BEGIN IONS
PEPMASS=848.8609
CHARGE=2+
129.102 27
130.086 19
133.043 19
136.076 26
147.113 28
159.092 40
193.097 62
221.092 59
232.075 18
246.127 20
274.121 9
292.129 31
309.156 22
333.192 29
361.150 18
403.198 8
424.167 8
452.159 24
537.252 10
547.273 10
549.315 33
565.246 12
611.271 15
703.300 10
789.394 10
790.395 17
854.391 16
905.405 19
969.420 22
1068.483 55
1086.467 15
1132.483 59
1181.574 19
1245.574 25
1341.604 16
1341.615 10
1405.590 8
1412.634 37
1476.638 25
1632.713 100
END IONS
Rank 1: GYAC[+57.0215]IYDKDM[+15.9949]MWK
Probability correct: 55%
Alternatives: GYAC[+57.0215]IYDKDMM[+15.9949]WK, 40%
The peaks do not settle the modification site.
From protein: ShKT domain-containing protein (NEMVEDRAFT_v1g238243, A7RH73); Location: 81-93; Organism: Nematostella vectensis
Interpreted peaks (best match):
- 129.102: y1-18
- 130.086: y1-17
- 133.043: imm C(cam)
- 136.076: imm Y
- 147.113: y1
- 159.092: imm W
- 193.097: a2
- 221.092: b2
- 232.075: AC[+57.0215] internal
- 274.121: b3-18
- 292.129: b3
- 333.192: y2
- 424.167: a4
- 452.159: b4
- 537.252: a5
- 547.273: y4-64
- 565.246: b5
- 611.271: y4
- 703.300: y10^2
- 790.395: y6-64
- 854.391: y6
- 969.420: y7
- 1068.483: y8-64
- 1086.467: b9
- 1132.483: y8
- 1181.574: y9-64
- 1245.574: y9
- 1341.604: y10-64
- 1405.590: y10
- 1412.634: y11-64
- 1476.638: y11

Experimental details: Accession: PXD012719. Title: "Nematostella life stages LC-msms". Organism(s): Nematostella vectensis. Protease for the digest: trypsin. The instrument in this experiment was Q Exactive. Processing: isotope clusters collapsed and converted to charge 1; other peaks left as measured.